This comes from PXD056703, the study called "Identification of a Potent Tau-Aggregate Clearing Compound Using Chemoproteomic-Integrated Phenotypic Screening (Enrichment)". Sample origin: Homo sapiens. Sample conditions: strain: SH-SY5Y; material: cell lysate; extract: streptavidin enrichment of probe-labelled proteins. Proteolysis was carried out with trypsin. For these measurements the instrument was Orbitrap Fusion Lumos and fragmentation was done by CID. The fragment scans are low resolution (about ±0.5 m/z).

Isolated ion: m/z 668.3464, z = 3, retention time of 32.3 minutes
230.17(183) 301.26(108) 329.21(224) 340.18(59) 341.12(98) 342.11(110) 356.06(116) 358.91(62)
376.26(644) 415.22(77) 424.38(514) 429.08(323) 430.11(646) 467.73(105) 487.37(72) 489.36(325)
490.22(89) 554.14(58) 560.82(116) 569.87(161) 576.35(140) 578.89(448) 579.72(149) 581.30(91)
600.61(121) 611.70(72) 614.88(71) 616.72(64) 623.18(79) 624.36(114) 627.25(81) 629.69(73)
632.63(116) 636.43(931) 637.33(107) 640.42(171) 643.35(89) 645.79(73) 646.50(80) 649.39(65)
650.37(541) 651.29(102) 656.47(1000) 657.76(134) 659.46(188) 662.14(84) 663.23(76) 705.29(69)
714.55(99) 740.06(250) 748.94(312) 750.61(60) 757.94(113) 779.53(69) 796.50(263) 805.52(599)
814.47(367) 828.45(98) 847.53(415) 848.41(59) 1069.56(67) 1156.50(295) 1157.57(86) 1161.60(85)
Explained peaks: 376.26 (y1) | 424.38 (y6(2+)) | 578.89 (b13(2+)) | 847.53 (y6) | 814.47 (b18(2+)) | 489.36 (y2) | 1156.50 (b13) | 569.87 (b13-18(2+)) | 576.35 (y3) | 757.94 (b17(2+)) | 467.73 (y7(2+)) | 714.55 (b16(2+)) | 490.22 (y2 M+1) | 1157.57 (b13 M+1) | 627.25 (b14(2+)) | 611.70 (y11(2+)) | 705.29 (b16-18(2+)) | 1069.56 (b12) | 750.61 (y5) | 848.41 (y6 M+1)
Proposed peptide: HPASLTSSGSSGSPSSSIK(tmt) [very high]
Formula: C80[13C]4H140N23[15N]O32; Calculated mass: 2002.0170 Da; Error: +0.2 ppm; Protein's organism: Homo sapiens; Residues the ladder does not order: H1-S8, G9-G12